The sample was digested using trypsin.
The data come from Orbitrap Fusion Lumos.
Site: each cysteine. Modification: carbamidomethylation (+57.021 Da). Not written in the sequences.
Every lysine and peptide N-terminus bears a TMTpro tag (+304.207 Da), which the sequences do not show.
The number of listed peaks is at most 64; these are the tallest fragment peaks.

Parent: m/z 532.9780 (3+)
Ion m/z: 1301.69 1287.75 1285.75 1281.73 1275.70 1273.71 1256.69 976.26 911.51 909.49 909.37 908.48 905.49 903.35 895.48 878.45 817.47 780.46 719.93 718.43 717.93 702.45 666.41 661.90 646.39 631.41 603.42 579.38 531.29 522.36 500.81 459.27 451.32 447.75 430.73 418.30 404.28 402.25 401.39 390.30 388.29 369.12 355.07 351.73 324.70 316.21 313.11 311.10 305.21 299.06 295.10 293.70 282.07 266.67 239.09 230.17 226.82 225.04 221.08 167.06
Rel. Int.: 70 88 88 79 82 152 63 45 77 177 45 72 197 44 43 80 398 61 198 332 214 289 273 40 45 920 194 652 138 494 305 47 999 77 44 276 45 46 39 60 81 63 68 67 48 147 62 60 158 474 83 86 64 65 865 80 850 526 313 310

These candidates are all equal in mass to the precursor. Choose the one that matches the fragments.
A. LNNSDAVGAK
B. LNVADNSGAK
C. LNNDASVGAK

Choice B (LNVADNSGAK). Counting the matched b and y ions gives 5 for A, 10 for B and 5 for C.

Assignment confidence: near certain, 99%
Fragment assignments:
305.21 tag ion
324.70 y4-H2O++
390.30 a1
418.30 b1
451.32 y1
522.36 y2
579.38 y3
603.42 a3
631.41 b3
666.41 y4
702.45 b4
780.46 y5
817.47 b5
878.45 y6-NH3
895.48 y6